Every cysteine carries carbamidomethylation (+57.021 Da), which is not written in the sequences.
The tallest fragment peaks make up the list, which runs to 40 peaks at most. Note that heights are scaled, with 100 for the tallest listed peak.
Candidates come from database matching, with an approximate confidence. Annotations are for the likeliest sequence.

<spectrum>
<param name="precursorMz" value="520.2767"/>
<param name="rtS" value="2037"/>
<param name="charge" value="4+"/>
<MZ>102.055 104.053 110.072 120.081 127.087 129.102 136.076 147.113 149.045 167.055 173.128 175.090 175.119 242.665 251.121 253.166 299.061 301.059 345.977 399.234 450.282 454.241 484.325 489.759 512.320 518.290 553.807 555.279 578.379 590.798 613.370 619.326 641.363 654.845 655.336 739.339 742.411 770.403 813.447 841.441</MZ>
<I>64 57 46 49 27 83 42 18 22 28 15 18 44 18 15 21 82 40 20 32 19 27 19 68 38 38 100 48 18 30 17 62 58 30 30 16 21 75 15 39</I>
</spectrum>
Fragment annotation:
147.113	y1 +K
450.282	y3 +FR
578.379	y4 +K
518.290	y8^2
553.807	y9^2 +A
619.326	y10^2 +M
654.845	y11^2 +A
399.234	b3 +IRE
512.320	b4 +L
641.363	b5 +E
770.403	b6 +E
841.441	b7 +A
129.102	y1-18
253.166	b2-17
127.087	b2-17^2
484.325	a4
613.370	a5
742.411	a6
813.447	a7
102.055	imm. E
104.053	imm. M
120.081	imm. F
Possible identities:
1. IRELEEAMAGERDKFRK - high
Modified residues: none; Formula: C88H148N28O28S; Calculated mass: 2077.0739 Da; Explained intensity: 60%; From protein: Lamin-B2 (LMNB2, Q03252); Protein positions: 335-351; Species: Homo sapiens; Measured neutral mass: 2077.078 Da; Residues whose order the peaks leave open: I1-E3, G10-D13, F15-R16

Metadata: Sample from Homo sapiens. Primary PBMCs stimulated and dexamethasone-treated; nuclear proteins extracted and fractionated into four fractions; shotgun LC-MS/MS on a Q Exactive. The sample: material: peripheral blood mononuclear cells; treatment: inflammatory stimulation plus dexamethasone; extract: nuclear proteins; method: Q Exactive LC-MS/MS. For digestion, trypsin was used. Fragment ions were generated by HCD.